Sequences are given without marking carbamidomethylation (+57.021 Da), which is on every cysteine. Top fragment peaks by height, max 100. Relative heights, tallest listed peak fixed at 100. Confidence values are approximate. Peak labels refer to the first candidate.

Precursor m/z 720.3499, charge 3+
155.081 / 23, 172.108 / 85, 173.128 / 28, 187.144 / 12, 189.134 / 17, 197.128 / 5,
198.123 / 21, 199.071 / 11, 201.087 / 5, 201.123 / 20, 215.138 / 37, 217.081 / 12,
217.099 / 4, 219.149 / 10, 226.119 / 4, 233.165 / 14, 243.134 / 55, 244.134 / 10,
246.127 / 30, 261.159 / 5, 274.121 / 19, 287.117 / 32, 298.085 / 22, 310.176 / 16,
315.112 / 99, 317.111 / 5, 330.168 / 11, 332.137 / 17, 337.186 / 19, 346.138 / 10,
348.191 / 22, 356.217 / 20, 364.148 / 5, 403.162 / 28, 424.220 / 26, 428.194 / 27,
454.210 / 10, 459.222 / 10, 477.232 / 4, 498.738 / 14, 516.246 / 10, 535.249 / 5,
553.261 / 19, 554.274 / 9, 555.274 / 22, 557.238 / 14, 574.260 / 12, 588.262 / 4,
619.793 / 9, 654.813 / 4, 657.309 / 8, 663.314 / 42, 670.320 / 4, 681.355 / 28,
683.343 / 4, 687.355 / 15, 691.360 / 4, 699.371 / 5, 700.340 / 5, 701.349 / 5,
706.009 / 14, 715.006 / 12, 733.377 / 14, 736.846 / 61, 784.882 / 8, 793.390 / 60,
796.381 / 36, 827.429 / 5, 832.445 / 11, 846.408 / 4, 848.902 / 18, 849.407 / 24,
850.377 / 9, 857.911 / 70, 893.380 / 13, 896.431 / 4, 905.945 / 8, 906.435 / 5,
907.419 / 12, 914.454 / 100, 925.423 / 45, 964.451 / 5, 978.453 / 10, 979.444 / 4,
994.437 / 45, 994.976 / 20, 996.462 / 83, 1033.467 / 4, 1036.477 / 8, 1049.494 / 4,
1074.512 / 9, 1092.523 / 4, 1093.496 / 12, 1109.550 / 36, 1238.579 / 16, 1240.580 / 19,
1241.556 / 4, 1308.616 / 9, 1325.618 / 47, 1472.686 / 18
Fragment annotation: 310.176 y2 +YK, 424.220 y3 +N, 553.261 y4 +E, 681.355 y5 +K, 796.381 y6 +D, 925.423 y7 +E, 996.462 y8 +A, 498.738 y8++, 1109.550 y9 +L, 555.274 y9++, 1238.579 y10 +E, 619.793 y10++, 1325.618 y11 +S, 663.314 y11++, 1472.686 y12 +F, 736.846 y12++, 793.390 y13++ +L, 857.911 y14++ +E, 914.454 y15++ +L, 172.108 b1 +(carb)-K, 332.137 b2 +C, 574.260 b4 +LE, 687.355 b5 +L, 535.249 y4-H2O, 907.419 y7-H2O, 454.210 y7-H2O++, 978.453 y8-H2O, 979.444 y8-NH3, 1092.523 y9-NH3, 784.882 y13-NH3++, 848.902 y14-H2O++, 849.407 y14-NH3++, 905.945 y15-NH3++, 315.112 b2-NH3, 428.194 b3-NH3, 557.238 b4-NH3, 670.320 b5-NH3, 1033.467 b8-NH3, 199.071 int. SE-H2O, 201.087 int. AE, 215.138 int. LE-CO, 217.081 int. SE, 233.165 int. LF-CO, 243.134 int. LE, 246.127 int. CL-CO, 261.159 int. LF, 274.121 int. CL, 330.168 int. SEL, 346.138 int. FSE-H2O, 348.191 int. LFS, 356.217 int. LEL, 364.148 int. FSE, 403.162 int. CLE, 477.232 int. ELFS, 516.246 int. CLEL
Putative IDs:
  (carb)-KCLELFSELAEDKENYK, 99%
PTMs: carbamylation on the N-terminus | Calculated monoisotopic mass: 2158.0252 Da | Precursor mass error: +1.2 ppm | Share of listed intensity explained: 73% | Backbone bonds with an ion: 15 of 16 | Protein match: Heat shock protein HSP 90-beta (HSP90AB1, P08238) | Position in protein: 411-427 | Observed mass: 2158.028 Da | Order not fixed by the main ion series: Y16-K17

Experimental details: The sample was taken from Homo sapiens. Experimental condition: strain: LoVo. Cleavage enzyme: trypsin. Fragmentation used: HCD.